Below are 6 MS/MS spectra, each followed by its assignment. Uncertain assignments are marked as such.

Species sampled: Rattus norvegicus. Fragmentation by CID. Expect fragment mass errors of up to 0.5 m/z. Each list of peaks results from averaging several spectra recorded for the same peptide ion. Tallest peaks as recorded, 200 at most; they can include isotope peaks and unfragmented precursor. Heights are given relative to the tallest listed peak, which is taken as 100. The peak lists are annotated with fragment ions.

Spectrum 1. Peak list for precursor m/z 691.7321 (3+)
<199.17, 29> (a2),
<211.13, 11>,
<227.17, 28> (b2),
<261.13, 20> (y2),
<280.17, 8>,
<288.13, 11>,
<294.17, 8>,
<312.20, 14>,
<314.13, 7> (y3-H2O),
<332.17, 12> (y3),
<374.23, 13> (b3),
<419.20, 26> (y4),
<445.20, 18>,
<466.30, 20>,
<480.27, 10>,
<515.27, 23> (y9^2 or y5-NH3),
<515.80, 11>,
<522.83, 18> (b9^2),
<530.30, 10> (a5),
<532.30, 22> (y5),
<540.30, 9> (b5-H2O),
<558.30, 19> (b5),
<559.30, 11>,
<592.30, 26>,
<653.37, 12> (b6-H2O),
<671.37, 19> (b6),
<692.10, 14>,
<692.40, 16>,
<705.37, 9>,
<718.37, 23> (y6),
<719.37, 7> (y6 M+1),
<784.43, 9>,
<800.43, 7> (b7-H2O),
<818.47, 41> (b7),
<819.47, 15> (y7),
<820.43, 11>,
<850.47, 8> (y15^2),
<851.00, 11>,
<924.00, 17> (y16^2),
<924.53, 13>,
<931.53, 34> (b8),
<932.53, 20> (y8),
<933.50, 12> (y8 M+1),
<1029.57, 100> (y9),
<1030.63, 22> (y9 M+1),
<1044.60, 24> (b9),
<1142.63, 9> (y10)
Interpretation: IIFPSIM[+15.9949]LLPLTWLSANK
Estimated confidence: 0.99
Not ruled out: n/a
Modifications: oxidation on M7
Bond coverage: 14 of 17
From protein: NADH-ubiquinone oxidoreductase chain 4 (Mt-nd4, P05508)
Residues: 4-21
Protein's organism: Rattus norvegicus

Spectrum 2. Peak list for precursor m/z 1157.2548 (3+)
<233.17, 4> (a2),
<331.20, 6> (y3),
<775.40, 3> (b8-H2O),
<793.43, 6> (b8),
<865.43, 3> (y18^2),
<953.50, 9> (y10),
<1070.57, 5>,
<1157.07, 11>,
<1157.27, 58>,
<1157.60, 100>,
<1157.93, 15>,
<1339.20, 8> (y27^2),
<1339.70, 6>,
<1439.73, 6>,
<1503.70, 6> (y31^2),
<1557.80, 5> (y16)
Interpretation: LFGFGASIFSQASNLISTAGQQGPHPQTGPAAPSK
Estimated confidence: 0.60
Not ruled out: other, probability 0.40

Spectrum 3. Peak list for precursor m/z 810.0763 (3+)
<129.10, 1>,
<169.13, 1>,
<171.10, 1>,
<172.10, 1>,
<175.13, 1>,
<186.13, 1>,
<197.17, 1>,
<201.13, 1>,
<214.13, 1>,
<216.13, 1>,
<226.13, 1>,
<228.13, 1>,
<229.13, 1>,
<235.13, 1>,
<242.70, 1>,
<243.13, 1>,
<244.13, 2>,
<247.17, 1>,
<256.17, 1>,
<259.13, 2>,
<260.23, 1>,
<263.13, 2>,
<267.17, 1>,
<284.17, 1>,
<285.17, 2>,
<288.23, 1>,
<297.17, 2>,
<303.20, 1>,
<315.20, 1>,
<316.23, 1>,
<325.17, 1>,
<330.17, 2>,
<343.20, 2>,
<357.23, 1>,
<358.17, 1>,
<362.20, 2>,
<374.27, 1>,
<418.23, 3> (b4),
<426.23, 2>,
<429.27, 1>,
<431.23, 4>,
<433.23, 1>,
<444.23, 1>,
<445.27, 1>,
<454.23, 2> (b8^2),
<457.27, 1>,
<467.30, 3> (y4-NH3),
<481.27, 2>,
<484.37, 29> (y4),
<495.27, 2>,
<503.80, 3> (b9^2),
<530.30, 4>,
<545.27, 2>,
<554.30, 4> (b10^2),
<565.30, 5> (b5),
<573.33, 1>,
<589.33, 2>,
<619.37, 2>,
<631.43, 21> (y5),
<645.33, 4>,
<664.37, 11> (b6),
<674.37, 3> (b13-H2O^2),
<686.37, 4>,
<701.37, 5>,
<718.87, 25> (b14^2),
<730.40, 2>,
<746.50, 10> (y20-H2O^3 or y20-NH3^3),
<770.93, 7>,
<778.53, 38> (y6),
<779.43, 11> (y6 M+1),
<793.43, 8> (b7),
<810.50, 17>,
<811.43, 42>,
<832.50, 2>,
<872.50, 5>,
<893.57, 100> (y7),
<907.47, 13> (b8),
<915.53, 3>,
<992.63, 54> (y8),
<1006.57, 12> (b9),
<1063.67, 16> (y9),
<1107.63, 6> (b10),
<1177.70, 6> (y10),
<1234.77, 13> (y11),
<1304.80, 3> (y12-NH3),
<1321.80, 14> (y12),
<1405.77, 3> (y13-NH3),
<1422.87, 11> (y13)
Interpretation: SSKDFVENVTSGNAVDFFPVLR
Estimated confidence: 0.99
Not ruled out: n/a
Modifications: none
Bond coverage: 15 of 21
From protein: Cytochrome P450 1A2 (Cyp1a2, P04799)
Residues: 221-242
Protein's organism: Rattus norvegicus

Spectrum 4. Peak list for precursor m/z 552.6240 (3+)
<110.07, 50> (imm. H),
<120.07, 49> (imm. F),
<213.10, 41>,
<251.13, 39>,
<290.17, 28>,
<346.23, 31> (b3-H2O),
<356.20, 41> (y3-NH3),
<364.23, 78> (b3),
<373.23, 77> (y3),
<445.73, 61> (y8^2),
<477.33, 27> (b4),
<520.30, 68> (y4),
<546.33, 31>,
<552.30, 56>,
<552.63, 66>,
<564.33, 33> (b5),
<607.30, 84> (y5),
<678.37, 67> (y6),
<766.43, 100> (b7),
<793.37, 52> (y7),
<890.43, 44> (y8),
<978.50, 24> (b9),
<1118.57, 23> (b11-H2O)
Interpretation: LIHLSMAPDASFPTR
Estimated confidence: 0.99
Not ruled out: n/a
Modifications: none
Bond coverage: 9 of 14
From protein: Adhesion G protein-coupled receptor B1 (Adgrb1, C0HL12)
Residues: 1371-1385
Protein's organism: Rattus norvegicus

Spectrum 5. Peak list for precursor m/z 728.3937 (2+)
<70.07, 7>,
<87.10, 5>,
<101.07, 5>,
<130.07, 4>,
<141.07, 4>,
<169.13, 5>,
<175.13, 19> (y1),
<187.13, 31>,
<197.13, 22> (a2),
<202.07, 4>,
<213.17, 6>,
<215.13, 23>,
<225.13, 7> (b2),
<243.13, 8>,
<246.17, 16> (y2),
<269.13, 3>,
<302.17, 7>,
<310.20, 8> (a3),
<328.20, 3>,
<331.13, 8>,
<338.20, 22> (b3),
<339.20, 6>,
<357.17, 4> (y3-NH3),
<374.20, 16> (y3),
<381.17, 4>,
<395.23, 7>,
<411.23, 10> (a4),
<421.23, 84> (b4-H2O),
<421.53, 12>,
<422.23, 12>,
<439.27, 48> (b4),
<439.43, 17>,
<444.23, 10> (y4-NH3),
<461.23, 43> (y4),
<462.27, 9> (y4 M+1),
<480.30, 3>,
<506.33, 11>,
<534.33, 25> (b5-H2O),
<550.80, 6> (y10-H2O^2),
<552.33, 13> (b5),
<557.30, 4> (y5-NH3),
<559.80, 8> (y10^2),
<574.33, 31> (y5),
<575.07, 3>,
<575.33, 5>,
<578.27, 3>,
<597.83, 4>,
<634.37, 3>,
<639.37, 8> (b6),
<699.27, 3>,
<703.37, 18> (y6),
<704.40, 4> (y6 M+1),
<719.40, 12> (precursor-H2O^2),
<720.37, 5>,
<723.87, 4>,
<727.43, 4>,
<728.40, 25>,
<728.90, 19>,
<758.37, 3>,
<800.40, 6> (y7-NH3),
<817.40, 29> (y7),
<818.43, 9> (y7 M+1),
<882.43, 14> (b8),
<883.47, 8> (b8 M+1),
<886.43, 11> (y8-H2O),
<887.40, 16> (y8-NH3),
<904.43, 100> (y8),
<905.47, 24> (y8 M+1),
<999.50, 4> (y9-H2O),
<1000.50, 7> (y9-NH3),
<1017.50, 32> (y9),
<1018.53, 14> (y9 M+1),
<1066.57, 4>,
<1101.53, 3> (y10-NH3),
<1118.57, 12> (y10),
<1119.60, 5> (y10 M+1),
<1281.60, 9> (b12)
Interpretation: Q[-17.0265]LLTLSNELSQAR
Estimated confidence: 0.99
Not ruled out: n/a
Modifications: cyclisation to pyroglutamate on Q1
Bond coverage: 11 of 12
From protein: Ezrin (Ezr, P31977)
Residues: 530-542
Protein's organism: Rattus norvegicus

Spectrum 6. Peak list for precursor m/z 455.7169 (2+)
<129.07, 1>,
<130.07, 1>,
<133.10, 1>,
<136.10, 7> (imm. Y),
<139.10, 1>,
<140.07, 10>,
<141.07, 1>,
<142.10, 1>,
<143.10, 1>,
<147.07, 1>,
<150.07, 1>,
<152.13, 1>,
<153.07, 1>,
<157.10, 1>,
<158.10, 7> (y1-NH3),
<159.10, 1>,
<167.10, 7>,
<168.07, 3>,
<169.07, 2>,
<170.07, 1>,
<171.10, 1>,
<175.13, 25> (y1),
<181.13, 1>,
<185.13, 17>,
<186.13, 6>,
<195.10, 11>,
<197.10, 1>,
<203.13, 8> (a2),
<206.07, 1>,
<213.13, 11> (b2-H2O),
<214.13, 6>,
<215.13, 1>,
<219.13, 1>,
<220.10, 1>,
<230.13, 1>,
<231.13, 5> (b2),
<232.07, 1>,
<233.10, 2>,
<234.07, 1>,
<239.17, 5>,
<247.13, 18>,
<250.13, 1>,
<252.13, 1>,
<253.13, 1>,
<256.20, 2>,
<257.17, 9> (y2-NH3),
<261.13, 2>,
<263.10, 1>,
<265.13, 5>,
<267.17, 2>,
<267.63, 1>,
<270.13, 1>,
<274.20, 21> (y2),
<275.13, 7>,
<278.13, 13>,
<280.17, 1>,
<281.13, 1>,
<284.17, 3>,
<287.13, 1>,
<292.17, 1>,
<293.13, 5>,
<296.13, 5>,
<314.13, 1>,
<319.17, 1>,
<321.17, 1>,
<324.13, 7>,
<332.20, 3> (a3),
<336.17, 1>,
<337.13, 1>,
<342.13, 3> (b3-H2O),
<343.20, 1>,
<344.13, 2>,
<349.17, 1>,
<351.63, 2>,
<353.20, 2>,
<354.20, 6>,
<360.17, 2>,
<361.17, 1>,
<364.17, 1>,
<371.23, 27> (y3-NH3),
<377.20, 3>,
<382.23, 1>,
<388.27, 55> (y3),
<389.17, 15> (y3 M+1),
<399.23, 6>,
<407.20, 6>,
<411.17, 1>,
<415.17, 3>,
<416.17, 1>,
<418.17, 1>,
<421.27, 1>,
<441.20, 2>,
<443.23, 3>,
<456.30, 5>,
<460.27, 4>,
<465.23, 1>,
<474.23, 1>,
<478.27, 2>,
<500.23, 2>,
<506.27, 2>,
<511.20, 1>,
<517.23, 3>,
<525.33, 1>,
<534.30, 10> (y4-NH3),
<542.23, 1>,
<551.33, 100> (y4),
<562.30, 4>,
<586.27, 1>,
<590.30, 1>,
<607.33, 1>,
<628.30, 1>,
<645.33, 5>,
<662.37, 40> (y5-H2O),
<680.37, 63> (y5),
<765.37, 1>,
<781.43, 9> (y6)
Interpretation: ETEYNVR
Estimated confidence: 0.99
Not ruled out: n/a
Modifications: none
Bond coverage: 6 of 6
From protein: Arginase-1 (Arg1, P07824)
Residues: 42-48
Protein's organism: Rattus norvegicus